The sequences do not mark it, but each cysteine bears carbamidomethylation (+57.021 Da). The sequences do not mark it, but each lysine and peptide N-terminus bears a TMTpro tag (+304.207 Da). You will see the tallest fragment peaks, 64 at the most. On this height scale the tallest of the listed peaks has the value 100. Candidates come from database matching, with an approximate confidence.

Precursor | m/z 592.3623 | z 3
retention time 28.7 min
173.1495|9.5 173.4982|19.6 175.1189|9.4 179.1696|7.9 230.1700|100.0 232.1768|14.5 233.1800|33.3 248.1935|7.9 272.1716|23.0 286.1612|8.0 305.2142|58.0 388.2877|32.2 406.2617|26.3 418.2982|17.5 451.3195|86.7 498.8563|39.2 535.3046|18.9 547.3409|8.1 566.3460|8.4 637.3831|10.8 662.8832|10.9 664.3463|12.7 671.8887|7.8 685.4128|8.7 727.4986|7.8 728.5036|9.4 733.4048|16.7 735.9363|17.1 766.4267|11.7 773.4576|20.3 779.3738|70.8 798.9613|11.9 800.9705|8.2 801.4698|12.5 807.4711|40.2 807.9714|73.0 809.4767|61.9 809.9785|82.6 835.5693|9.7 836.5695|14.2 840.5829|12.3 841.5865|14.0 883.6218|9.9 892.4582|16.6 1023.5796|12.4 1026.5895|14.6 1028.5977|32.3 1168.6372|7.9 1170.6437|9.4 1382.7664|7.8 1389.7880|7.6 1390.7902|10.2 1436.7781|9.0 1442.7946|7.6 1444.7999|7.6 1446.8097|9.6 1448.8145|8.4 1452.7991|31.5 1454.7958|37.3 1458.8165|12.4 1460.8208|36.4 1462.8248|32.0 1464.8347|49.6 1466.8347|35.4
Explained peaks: y1 = 451.3195 | b4 = 779.3738 | tag ion = 305.2142 | y3++ = 498.8563 | b1 = 406.2617 | b2 = 535.3046 | b5 = 892.4582 | b3 = 664.3463 | b6++ = 662.8832 | y2 = 883.6218 | y6++ = 685.4128
Putative peptide: TEEDIKK (50%); or TEEDLKK (50%)
Observed mass: 1774.065 Da

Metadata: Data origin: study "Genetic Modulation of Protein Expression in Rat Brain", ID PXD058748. Derived from Rattus norvegicus. Experimental condition: material: whole brain. Digestion protease: trypsin. MS2 spectra: HCD, acquired on Orbitrap Fusion.